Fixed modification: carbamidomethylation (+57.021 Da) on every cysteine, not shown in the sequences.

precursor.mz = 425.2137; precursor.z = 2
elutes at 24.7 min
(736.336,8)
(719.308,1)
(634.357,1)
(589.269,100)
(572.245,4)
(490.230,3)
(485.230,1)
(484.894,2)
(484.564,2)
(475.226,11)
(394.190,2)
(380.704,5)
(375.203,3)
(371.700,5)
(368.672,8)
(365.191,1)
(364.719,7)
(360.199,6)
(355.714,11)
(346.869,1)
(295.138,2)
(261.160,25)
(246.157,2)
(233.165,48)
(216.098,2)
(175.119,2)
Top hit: LFNDNAR, very strong
Chemical formula: C36H56N12O12 | Mass error: -1.4 ppm | Explained intensity: 84% | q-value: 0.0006 | Source protein: Serine-repeat antigen protein 6 (SERA6, Q9TY96) | Location: 218-224 | Organism: Plasmodium falciparum | Precursor neutral mass: 848.413 Da
Fragment ions: 175.119 = y1 +R, 246.157 = y2 +A, 360.199 = y3 +N, 475.226 = y4 +D, 589.269 = y5 +N, 295.138 = y5^2, 736.336 = y6 +F, 368.672 = y6^2, 261.160 = b2 +LF, 375.203 = b3 +N, 490.230 = b4 +D, 572.245 = y5-NH3, 719.308 = y6-NH3, 233.165 = a2

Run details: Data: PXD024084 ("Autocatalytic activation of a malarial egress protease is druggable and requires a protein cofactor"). Sampled organism(s): Plasmodium falciparum 3D7. The study examines how the malaria parasite egress protease SERA6 is activated at egress. Internally HA-tagged SERA6 (SERA6-mTAP) was immunoprecipitated from schizonts sampled over the course of egress. Coomassie-stained gel bands were analysed by peptide mapping to define the processed SERA6 species and co-purifying proteins. Schizont lysates were immunoprecipitated with anti-HA magnetic beads, separated by SDS-PAGE, and Coomassie bands were excised and digested in-gel with trypsin. Nano-LC on a C18 EasySpray column, DDA on an Orbitrap Fusion Lumos. Proteins were cut into peptides with trypsin. Which instrument and fragmentation? Orbitrap Fusion Lumos and CID.